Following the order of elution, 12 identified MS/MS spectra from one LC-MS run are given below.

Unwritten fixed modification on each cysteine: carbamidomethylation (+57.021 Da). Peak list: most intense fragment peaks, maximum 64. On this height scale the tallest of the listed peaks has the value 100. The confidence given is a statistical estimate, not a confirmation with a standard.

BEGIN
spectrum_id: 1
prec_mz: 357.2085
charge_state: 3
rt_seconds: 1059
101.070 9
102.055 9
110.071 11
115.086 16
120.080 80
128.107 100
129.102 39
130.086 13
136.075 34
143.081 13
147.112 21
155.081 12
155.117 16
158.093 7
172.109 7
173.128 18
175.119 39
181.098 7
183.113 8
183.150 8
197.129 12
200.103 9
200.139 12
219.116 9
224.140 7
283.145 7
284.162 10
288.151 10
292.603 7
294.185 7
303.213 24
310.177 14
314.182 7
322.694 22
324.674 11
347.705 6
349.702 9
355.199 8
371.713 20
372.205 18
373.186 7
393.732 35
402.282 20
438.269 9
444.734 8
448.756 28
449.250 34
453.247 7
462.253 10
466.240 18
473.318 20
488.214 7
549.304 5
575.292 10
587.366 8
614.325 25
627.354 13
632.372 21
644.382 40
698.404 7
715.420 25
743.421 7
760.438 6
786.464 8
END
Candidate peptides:
1. (ac)-LQAAGNAVKR (99%)
Mods: acetylation on the N-terminus
Precursor neutral mass: 1068.604 Da
Peak assignments: 128.11 a1; 644.38 y6; 175.12 y1; 393.73 y8^2; 449.25 y9-NH3^2; 715.42 y7; 303.21 y2; 322.69 y6^2; 402.28 y3; 473.32 y4; 115.09 internal AA-CO; 627.35 y6-NH3; 143.08 internal AA; 284.16 b2; 101.07 Imm-Q; 200.10 internal QA; 349.70 y7-NH3^2; 786.46 y8; 587.37 y5; 355.20 b3; 158.09 y1-NH3; 172.11 internal QA-CO; 294.19 y5^2; 314.18 y6-NH3^2

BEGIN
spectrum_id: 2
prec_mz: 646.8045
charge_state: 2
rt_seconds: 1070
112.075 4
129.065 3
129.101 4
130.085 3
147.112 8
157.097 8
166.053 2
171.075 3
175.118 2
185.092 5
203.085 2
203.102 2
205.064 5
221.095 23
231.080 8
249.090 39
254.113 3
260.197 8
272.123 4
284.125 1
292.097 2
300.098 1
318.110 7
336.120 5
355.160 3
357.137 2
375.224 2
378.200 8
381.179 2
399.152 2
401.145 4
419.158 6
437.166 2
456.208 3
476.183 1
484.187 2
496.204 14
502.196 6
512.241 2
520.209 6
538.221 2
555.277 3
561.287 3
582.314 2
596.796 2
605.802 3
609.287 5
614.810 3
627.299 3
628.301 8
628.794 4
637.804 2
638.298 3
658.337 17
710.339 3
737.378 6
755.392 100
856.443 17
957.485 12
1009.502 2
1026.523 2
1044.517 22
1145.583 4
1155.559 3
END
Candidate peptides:
1. M(ox)TSTTPPGEDIK (99%)
Mods: oxidation on M1
Precursor neutral mass: 1291.594 Da
Peak assignments: 755.39 y7; 249.09 b2; 221.10 a2; 1044.52 y10; 658.34 y6; 856.44 y8; 496.20 internal PPGED; 957.49 y9; 260.20 y2; 378.20 y7^2; 231.08 b2-H2O; 147.11 y1; 318.11 b3-H2O; 419.16 b4-H2O; 737.38 y7-H2O; 520.21 b5-H2O; 185.09 b2-CH4SO; 609.29 internal PPGEDI; 336.12 b3; 1145.58 y11; 272.12 b3-CH4SO; 129.10 y1-H2O; 130.09 y1-NH3; 561.29 y5; 638.30 parent-NH3^2; 1026.52 y10-H2O; 399.15 internal PGED; 375.22 y3; 637.80 parent-H2O^2; 538.22 b5; 437.17 b4; 381.18 internal PPGE; 203.10 internal TT; 284.13 internal PGE

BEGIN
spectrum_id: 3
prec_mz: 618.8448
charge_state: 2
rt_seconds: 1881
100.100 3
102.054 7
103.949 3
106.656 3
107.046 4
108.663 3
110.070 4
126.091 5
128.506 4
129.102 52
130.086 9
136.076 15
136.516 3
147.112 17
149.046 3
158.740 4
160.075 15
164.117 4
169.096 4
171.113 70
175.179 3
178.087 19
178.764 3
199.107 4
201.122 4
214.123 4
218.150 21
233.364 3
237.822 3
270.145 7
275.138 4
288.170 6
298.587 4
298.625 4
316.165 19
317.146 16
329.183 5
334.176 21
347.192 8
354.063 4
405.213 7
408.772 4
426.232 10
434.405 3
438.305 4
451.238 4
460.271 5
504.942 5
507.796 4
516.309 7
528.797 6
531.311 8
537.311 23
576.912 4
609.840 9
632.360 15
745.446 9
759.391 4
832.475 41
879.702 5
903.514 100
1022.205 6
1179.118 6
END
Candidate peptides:
1. (ac)-YKASITALEAK (99%)
Mods: acetylation on the N-terminus
Precursor neutral mass: 1235.675 Da
Peak assignments: 903.51 y9; 129.10 y1-H2O; 832.48 y8; 334.18 b2; 218.15 y2; 316.17 b2-H2O; 178.09 a1; 147.11 y1; 317.15 b2-NH3; 136.08 Imm-Y; 632.36 y6; 130.09 y1-NH3; 745.45 y7; 609.84 parent-H2O^2; 347.19 y3; 531.31 y5; 516.31 y10^2; 405.21 b3; 102.05 Imm-E; 460.27 y4; 329.18 y3-H2O; 507.80 y10-NH3^2; 201.12 y2-NH3

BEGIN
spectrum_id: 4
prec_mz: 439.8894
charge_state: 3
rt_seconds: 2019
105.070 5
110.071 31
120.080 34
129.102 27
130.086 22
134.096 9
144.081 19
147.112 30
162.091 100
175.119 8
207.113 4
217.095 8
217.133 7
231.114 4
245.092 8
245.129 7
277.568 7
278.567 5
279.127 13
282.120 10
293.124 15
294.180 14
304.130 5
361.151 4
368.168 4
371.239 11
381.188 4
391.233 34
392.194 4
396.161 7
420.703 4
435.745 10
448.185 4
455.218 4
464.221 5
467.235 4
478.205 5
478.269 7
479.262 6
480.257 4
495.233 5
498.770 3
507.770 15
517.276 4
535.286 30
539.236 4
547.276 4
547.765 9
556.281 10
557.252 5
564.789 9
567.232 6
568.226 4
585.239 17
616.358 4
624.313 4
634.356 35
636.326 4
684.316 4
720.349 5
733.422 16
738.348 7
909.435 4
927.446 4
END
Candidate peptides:
1. (ac)-FNGSHVVGSPFK (99%)
Mods: acetylation on the N-terminus
Precursor neutral mass: 1316.646 Da
Peak assignments: 162.09 a1; 634.36 y6; 391.23 y3; 120.08 Imm-F; 110.07 Imm-H; 535.29 y5; 147.11 y1; 129.10 y1-H2O; 130.09 y1-NH3; 585.24 b5; 733.42 y7; 507.77 y10^2; 293.12 b5^2; 294.18 y2; 435.75 y8^2; 556.28 y11-NH3^2; 282.12 internal GSH; 564.79 y11^2; 217.13 internal PF-CO; 478.27 y4; 396.16 internal NGSH; 245.13 internal PF; 479.26 y9^2; 567.23 b5-H2O; 304.13 b2; 464.22 b9^2; 381.19 internal GSHV; 909.44 b9-H2O; 684.32 b6; 455.22 b9-H2O^2; 448.19 b4; 420.70 b8^2; 517.28 y5-H2O; 927.45 b9; 361.15 b3; 392.19 b7^2; 498.77 y10-H2O^2

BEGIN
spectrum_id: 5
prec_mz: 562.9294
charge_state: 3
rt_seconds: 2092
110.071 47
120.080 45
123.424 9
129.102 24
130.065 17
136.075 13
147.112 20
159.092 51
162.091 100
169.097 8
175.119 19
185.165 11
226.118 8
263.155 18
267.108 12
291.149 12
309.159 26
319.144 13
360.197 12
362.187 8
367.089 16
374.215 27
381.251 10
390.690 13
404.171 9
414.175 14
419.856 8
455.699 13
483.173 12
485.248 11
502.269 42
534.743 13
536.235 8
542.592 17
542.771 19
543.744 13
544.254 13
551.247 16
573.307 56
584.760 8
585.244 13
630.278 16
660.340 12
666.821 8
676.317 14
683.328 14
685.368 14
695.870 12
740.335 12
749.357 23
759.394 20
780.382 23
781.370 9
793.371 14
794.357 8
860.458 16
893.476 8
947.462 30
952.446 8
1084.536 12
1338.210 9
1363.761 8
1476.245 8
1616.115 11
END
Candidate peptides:
1. (ac)-FFEHHSTWAQAQR (99%)
Mods: acetylation on the N-terminus
Precursor neutral mass: 1685.766 Da
Peak assignments: 162.09 a1; 573.31 y5; 159.09 Imm-W; 110.07 Imm-H; 120.08 Imm-F; 502.27 y4; 947.46 y8; 374.22 y3; 309.16 a2; 749.36 y12^2; 759.39 y6; 175.12 y1; 542.77 y9^2; 414.18 b6^2; 455.70 b7-H2O^2; 319.14 b2-H2O; 585.24 b4-H2O; 740.34 y12-H2O^2; 1084.54 y9; 267.11 internal EH; 485.25 y4-NH3; 666.82 y11-H2O^2

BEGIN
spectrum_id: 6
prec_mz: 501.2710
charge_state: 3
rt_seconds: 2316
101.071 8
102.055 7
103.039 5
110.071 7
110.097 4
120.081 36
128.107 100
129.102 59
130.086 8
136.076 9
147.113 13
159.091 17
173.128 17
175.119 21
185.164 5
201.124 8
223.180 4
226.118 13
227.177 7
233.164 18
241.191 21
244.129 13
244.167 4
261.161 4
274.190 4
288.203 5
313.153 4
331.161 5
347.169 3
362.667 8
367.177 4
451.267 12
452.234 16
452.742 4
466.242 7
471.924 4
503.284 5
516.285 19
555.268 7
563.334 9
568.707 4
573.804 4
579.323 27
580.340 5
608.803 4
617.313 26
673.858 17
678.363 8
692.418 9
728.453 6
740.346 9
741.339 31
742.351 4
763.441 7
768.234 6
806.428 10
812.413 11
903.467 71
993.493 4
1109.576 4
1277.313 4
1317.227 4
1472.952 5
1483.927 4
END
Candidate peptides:
1. (ac)-LLSDKPQDFQIR (99%)
Mods: acetylation on the N-terminus
Precursor neutral mass: 1500.791 Da
Peak assignments: 128.11 a1; 903.47 y7; 120.08 Imm-F; 617.31 y10^2; 241.19 a2; 175.12 y1; 516.29 y8^2; 173.13 internal LS-CO; 673.86 y11^2; 452.23 y7^2; 244.13 internal DK; 226.12 internal PQ; 806.43 y6; 563.33 y4; 101.07 Imm-Q; 678.36 y5; 201.12 internal LS; 288.20 y2; 331.16 internal SDK; 313.15 internal SDK-H2O; 573.80 y9^2; 608.80 y10-NH3^2

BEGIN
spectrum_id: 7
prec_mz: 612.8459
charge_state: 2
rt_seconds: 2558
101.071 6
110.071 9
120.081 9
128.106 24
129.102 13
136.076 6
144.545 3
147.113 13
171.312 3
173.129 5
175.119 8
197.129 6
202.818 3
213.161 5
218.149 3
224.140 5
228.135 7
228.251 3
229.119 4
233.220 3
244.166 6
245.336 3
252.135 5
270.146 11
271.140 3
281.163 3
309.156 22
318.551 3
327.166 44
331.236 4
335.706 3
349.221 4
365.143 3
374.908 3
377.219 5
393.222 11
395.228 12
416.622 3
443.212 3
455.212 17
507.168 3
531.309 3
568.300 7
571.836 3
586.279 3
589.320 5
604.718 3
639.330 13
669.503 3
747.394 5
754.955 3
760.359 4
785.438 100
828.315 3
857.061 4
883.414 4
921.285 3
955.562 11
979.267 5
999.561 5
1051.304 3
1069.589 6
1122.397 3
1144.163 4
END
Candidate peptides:
1. (ac)-INGIPVEELAK (99%)
Mods: acetylation on the N-terminus
Precursor neutral mass: 1223.677 Da
Peak assignments: 785.44 y7; 327.17 b3; 128.11 a1; 309.16 b3-H2O; 455.21 internal PVEE; 147.11 y1; 129.10 y1-H2O; 393.22 y7^2; 270.15 b2; 955.56 y9; 568.30 internal PVEEL; 197.13 internal PV; 1069.59 y10; 747.39 b7-H2O; 589.32 y5; 252.14 b2-H2O; 229.12 internal VE; 331.24 y3; 218.15 y2; 443.21 internal EELA

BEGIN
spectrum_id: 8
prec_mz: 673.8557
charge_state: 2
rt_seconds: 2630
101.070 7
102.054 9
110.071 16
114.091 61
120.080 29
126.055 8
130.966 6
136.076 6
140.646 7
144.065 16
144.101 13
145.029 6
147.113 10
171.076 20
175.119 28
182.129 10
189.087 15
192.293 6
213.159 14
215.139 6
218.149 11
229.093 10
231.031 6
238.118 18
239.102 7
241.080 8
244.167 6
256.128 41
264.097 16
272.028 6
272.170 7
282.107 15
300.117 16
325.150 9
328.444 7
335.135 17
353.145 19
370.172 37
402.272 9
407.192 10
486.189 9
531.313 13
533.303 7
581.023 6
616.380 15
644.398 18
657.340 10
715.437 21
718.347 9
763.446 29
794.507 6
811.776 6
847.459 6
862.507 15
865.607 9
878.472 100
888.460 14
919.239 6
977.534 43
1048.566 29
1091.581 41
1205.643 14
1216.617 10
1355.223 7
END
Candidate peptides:
1. (ac)-VNNVDFTNIIR (99%)
Mods: acetylation on the N-terminus
Precursor neutral mass: 1345.697 Da
Peak assignments: 878.47 y7; 114.09 a1; 977.53 y8; 1091.58 y9; 256.13 b2; 370.17 b3; 763.45 y6; 120.08 Imm-F; 175.12 y1; 353.15 b3-NH3; 238.12 b2-H2O; 616.38 y5; 229.09 internal NN; 239.10 b2-NH3

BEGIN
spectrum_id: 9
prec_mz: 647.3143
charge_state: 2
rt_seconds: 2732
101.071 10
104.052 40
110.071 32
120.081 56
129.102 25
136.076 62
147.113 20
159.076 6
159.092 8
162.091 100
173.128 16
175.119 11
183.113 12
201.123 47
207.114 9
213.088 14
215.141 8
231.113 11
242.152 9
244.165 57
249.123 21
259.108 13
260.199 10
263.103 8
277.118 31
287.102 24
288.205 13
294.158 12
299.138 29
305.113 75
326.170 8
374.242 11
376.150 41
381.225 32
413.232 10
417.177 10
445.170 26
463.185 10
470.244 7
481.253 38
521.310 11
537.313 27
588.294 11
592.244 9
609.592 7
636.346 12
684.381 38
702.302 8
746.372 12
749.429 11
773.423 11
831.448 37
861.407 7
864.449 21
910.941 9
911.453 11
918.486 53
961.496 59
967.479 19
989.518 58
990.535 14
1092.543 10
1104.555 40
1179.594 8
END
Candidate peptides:
1. (ac)-FDASFFGVHPK (99%)
Mods: acetylation on the N-terminus
Precursor neutral mass: 1292.614 Da
Peak assignments: 162.09 a1; 305.11 b2; 989.52 y9; 244.17 y2; 120.08 Imm-F; 918.49 y8; 376.15 b3; 1104.56 y10; 684.38 y6; 831.45 y7; 381.23 y3; 110.07 Imm-H; 277.12 a2; 537.31 y5; 445.17 b4-H2O; 129.10 y1-H2O; 287.10 b2-H2O; 147.11 y1; 294.16 internal GVH; 463.19 b4; 592.24 b5-H2O; 159.08 internal AS

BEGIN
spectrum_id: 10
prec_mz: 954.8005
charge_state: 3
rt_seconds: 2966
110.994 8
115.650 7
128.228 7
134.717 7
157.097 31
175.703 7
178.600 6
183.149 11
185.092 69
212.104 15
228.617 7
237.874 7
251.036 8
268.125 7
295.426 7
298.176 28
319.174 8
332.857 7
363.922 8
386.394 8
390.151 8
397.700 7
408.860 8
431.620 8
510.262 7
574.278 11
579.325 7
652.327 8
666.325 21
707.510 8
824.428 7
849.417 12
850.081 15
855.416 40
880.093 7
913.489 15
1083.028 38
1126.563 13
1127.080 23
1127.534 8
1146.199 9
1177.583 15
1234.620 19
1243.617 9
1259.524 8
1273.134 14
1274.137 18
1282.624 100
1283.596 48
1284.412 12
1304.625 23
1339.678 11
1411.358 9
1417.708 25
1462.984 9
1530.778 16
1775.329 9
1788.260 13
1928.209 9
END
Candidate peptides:
1. SPLPNTSPQGTNHLIEDFASLWHSGR isolated at M+1 (90%)
Mods: none
Precursor neutral mass: 2861.380 Da (M+1 peak)
Peak assignments: 1282.62 y23^2; 185.09 b2; 855.42 y23^3; 1083.03 y19^2; 157.10 a2; 298.18 b3; 1417.71 y12; 1304.63 y11; 666.33 b13^2; 1530.78 y13; 212.10 internal PN; 1126.56 y20^2; 319.17 y3; 228.62 y4^2; 824.43 y7-H2O

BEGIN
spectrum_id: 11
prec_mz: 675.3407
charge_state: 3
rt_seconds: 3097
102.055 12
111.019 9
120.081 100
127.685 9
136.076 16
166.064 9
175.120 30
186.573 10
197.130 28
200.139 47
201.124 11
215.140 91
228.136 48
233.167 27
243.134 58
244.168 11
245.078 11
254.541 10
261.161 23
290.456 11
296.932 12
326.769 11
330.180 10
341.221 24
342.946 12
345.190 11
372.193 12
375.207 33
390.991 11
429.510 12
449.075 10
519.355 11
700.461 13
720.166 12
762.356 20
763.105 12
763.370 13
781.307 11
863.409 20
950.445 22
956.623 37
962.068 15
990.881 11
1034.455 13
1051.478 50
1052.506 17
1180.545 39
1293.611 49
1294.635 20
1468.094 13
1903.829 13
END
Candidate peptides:
1. EIFLNILETSTSSFEHR isolated at M+1 (90%)
Mods: none
Precursor neutral mass: 2023.000 Da (M+1 peak)
Peak assignments: 120.08 Imm-F; 215.14 a2; 243.13 b2; 1051.48 y9; 1293.61 y11; 228.14 internal LN; 200.14 internal LN-CO; 1180.55 y10; 375.21 internal FLN; 175.12 y1; 233.17 internal IF-CO; 341.22 internal LNI; 261.16 internal IF; 950.45 y8; 863.41 y7; 762.36 y6; 1034.46 y9-NH3; 372.19 b3-H2O; 102.06 a1

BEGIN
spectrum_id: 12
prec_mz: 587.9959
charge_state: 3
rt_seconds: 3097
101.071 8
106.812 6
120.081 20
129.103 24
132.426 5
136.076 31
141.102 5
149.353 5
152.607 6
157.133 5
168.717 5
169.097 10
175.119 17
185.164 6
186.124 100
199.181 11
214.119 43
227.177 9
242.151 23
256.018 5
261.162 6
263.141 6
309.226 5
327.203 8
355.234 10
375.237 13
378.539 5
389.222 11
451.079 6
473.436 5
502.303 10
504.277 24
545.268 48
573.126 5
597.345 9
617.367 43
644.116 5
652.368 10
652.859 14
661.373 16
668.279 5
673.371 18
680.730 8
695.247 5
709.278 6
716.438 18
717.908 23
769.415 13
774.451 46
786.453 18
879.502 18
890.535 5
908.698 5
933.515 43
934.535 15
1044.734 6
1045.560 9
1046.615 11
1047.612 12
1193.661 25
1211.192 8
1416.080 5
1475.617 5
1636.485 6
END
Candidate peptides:
1. NVLLQFIFLKPGSER isolated at M+1 (90%)
Mods: none
Precursor neutral mass: 1760.966 Da (M+1 peak)
Peak assignments: 186.12 a2; 545.27 y5; 774.45 y13^2; 933.52 y8; 214.12 b2; 1193.66 y10; 717.91 y12^2; 242.15 internal LQ; 120.08 Imm-F; 673.37 y6; 786.45 y7; 175.12 y1; 661.37 y11^2; 652.86 y11-NH3^2; 769.42 y7-NH3; 1047.61 y9 M+1; 389.22 internal LQF; 1046.62 y9; 199.18 internal LL-CO; 502.30 internal LLQF; 355.23 internal LLQ; 652.37 y11-H2O^2; 227.18 internal LL; 597.35 y10^2; 327.20 b3; 101.07 Imm-Q; 261.16 internal FI

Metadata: The origin of the sample is Homo sapiens. Digest: trypsin. Fragmentation technique: HCD.